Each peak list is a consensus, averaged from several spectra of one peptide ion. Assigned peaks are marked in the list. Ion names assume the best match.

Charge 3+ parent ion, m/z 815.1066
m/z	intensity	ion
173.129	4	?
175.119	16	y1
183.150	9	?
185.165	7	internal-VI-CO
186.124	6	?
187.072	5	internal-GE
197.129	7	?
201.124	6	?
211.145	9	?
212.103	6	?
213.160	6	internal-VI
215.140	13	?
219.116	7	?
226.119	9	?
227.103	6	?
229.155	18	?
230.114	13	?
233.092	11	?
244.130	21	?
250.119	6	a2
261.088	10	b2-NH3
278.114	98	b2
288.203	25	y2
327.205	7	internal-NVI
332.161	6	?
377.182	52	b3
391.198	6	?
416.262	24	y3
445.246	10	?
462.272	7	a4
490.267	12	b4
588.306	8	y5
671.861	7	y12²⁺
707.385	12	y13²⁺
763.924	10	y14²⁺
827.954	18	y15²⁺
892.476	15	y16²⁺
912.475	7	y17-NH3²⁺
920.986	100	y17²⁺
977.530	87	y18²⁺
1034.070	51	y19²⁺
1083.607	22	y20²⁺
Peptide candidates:
* YNVILGEQLASQLGVNRGDQIR: very high
Chemical formula: C105H175N33O34
Theoretical neutral mass: 2442.2979 Da
Bonds covered: 13 of 21
Protein's organism: Escherichia coli
Order taken from the database: Y1-N2, S11-R17, G18-D19

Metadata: Source species: Escherichia coli. Fragmentation was carried out by HCD.